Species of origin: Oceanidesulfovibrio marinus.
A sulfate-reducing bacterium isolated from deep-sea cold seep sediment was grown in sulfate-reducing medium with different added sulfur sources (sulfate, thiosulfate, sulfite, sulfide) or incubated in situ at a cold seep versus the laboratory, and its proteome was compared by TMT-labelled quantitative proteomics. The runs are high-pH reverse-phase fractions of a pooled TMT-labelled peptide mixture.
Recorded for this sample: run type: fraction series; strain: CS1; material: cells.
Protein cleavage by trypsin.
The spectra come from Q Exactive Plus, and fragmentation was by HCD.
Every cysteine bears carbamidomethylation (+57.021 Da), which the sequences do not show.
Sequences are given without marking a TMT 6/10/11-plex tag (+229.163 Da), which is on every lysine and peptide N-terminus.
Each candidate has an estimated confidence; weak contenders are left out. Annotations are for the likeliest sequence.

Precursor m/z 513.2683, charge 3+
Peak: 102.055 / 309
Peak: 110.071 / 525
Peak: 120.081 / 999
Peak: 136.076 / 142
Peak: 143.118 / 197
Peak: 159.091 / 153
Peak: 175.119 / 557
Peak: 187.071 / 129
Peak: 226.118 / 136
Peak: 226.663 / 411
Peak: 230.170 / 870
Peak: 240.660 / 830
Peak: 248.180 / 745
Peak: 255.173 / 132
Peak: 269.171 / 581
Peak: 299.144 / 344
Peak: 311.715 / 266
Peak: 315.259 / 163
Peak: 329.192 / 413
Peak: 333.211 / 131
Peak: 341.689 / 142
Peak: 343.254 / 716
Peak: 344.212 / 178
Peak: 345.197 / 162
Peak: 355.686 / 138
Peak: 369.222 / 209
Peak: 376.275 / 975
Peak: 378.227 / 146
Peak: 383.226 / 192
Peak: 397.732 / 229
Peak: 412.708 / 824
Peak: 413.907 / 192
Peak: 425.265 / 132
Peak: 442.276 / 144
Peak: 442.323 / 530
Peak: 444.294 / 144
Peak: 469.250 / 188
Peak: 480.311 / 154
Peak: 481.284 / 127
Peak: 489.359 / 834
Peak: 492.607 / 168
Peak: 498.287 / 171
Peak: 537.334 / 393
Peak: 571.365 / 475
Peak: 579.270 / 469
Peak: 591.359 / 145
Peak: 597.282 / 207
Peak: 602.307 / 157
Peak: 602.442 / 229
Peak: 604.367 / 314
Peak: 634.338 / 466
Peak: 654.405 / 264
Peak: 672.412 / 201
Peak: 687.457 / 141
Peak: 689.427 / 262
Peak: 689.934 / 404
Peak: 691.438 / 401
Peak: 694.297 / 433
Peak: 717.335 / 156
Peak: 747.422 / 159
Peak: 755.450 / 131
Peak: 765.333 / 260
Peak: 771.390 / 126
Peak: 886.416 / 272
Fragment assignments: y1 (175.119); y4 (579.270); y5 (694.297); y6 (765.333); b1 (343.254); b2 (442.323); b3 (571.365); b4 (672.412); b4-H2O (654.405); b5-H2O (755.450); a1 (315.259); imm E (102.055); imm W (159.091); tag ion (230.170)
Sequence: LVETTADSMWR [high, 99%]
Chemical formula: C64[13C]4H109N16[15N]O21S
Monoisotopic mass: 1536.7809 Da
Share of listed intensity explained: 27%
Backbone bonds with an ion: 8 of 10
Observed mass: 1536.783 Da
Likely interfering peptide: EAFGLADCLPGR/3 at m/z 512.27, with y3 (329.192); y4 (442.276); y5 (602.307); b4 (634.338); y6 (717.335); b5 (747.422)